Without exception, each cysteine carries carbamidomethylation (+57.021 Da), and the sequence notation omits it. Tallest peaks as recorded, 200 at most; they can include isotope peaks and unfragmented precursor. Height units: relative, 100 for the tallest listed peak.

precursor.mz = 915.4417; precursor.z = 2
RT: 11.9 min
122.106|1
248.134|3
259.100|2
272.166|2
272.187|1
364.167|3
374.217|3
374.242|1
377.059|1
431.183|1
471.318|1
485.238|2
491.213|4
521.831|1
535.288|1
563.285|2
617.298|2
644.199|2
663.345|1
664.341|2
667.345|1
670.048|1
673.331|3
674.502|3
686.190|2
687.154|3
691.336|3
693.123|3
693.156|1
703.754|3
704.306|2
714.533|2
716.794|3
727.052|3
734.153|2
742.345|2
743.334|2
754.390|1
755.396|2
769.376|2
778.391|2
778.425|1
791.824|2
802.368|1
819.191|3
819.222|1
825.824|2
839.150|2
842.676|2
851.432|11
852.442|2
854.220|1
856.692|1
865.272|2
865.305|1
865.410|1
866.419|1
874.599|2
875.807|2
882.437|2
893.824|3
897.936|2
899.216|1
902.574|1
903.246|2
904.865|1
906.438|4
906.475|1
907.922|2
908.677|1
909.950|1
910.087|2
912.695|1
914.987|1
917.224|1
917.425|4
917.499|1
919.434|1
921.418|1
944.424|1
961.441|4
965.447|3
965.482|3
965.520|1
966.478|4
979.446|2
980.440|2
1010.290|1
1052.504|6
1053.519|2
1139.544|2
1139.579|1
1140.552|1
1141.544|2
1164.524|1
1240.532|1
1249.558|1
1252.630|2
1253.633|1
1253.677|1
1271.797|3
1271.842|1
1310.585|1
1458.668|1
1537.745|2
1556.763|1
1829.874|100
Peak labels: 272.166 [y2+]; 667.345 [y5+]; 754.390 [y6+]; 851.432 [y7+]; 965.482 [y8+]; 1052.504 [y9+]; 1139.544 [y10+]; 1252.630 [y11+]; 691.336 [b6+]; 865.410 [b8+]; 979.446 [b9+]; 1310.585 [b12+]; 1537.745 [y14-NH3+]; 769.376 [y14-NH3++]; 673.331 [b6-H2O+]; 961.441 [b9-H2O+]; 248.134 [a2+]; 663.345 [a6+]; 906.438 [precursor-H2O++]; 1829.874 [precursor+]; 852.442 [y7+ 13C]; 966.478 [y8+ 13C]; 1140.552 [y10+ 13C]; 1253.633 [y11+ 13C]
Best hit: FQSQSLSSNPSFFTPR 0.90
PTMs: none
Elemental formula: C82H120N22O26
Precursor error: -3.0 ppm
Intensity explained: 56%
From protein: Acrosin-binding protein (Acrbp, Q3V140)
Residues: 255-270
Measured neutral mass: 1828.869 Da

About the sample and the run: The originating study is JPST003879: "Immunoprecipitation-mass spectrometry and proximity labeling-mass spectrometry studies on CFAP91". Sample origin: Mus musculus. The sample: method: nanoLC-MS/MS, timsTOF Pro. Digestion enzyme: trypsin.